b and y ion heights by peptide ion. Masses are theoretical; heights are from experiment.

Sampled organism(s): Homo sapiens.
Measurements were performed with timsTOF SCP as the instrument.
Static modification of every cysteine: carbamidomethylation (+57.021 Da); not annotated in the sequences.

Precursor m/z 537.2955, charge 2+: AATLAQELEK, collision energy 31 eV
244.129 13 b3
276.155 21 y2
357.213 16 b4
389.239 42 y3
428.250 13 b5
518.282 28 y4
556.309 32 b6
646.341 19 y5
685.352 10 b7
717.378 100 y6
830.462 38 y7
927.478 15 b9
931.509 30 y8
1002.547 10 y9

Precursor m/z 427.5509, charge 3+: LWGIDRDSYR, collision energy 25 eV
348.675 53 y5(2+)
425.214 35 y3
428.719 44 b7(2+)
462.730 43 y7(2+)
491.241 100 y8(2+)
540.241 22 y4
584.281 44 y9(2+)
741.404 27 b6

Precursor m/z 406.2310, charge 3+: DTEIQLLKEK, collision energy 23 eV
217.082 83 b2
404.250 87 y3
500.806 27 y8(2+)
517.334 100 y4
630.419 72 y5
758.477 57 y6

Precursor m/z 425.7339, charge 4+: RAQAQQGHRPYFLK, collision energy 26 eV
334.194 30 y5(2+)
356.204 43 b3
407.265 23 y3
427.241 100 b4
480.774 45 y7(2+)
509.285 31 y8(2+)
555.300 30 b5
647.332 37 b11(2+)
667.381 29 y5
672.862 29 y11(2+)
683.358 8 b6
740.380 42 b7
823.482 22 y6
1017.563 15 y8

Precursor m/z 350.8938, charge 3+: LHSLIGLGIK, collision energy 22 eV
317.218 100 y3
338.182 65 b3
430.302 43 y4
451.266 63 b4
487.324 68 y5
621.372 42 b6

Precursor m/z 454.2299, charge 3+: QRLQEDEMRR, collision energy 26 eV
231.634 77 y3(2+)
285.167 54 b2
296.155 79 y4(2+)
353.669 90 y5(2+)
385.693 86 b6(2+)
398.251 56 b3
418.190 66 y6(2+)
450.215 59 b7(2+)
462.261 31 y3
482.219 66 y7(2+)
526.310 42 b4
538.761 100 y8(2+)
655.352 48 b5
706.330 42 y5
770.379 56 b6
835.373 44 y6
899.422 53 b7
1030.462 13 b8

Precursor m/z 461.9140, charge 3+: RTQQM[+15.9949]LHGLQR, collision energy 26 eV
258.156 69 b2
362.217 76 y6(2+)
386.215 58 b3
456.229 100 b7(2+)
473.283 75 y4
514.273 82 b4
541.282 65 b9(2+)
610.342 42 y5
661.309 52 b5
723.426 70 y6
774.393 54 b6
870.461 60 y7